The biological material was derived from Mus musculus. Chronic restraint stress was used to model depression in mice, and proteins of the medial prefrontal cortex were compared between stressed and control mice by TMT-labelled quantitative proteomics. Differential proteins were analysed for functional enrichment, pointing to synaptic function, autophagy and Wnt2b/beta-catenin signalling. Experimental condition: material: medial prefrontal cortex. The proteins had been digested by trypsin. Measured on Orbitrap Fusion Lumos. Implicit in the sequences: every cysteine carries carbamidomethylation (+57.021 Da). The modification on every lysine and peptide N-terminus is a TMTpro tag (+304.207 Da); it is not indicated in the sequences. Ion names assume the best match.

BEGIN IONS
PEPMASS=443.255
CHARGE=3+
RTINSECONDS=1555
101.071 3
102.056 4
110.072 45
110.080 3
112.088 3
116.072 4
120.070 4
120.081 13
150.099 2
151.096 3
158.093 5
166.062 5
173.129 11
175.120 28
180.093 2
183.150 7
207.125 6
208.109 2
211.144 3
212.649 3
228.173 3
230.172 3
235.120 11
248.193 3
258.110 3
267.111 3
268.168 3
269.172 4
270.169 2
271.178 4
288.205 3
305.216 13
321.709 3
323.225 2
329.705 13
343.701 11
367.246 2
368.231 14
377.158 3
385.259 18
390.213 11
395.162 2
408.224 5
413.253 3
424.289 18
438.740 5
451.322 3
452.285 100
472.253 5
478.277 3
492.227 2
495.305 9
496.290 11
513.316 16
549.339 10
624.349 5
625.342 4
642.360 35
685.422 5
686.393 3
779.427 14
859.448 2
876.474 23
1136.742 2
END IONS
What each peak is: immonium Q 101.07; immonium E 102.06; immonium H 110.07; immonium R-NH3 112.09; immonium F 120.08; y1-NH3 158.09; y1 175.12; int(PL-CO) 183.15; int(PH-CO) 207.13; int(PL) 211.14; int(PH) 235.12; int(EQ) 258.11; int(HE) 267.11; y2-NH3 271.18; y2 288.21; cleaved tag 305.22; b3++ 343.70; y3-H2O 367.25; y3-NH3 368.23; y3 385.26; y6++ 390.21; b4++ 408.22; a1 424.29; y7++ 438.74; b1 452.29; b5++ 472.25; y4-H2O 495.31; y4-NH3 496.29; y4 513.32; b2 549.34; y5-H2O 624.35; y5 642.36; b3 686.39; y6 779.43; y7-NH3 859.45; y7 876.47
Best hit: FPHEQPLR
Probability: 0.99
Other possibilities: none
PTMs: only the fixed ones
Cleavages seen: 7 of 7
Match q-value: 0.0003
Source protein: Large ribosomal subunit protein mL38 (Mrpl38, Q8K2M0)
Protein's organism: Mus musculus
Neutral mass: 1326.743 Da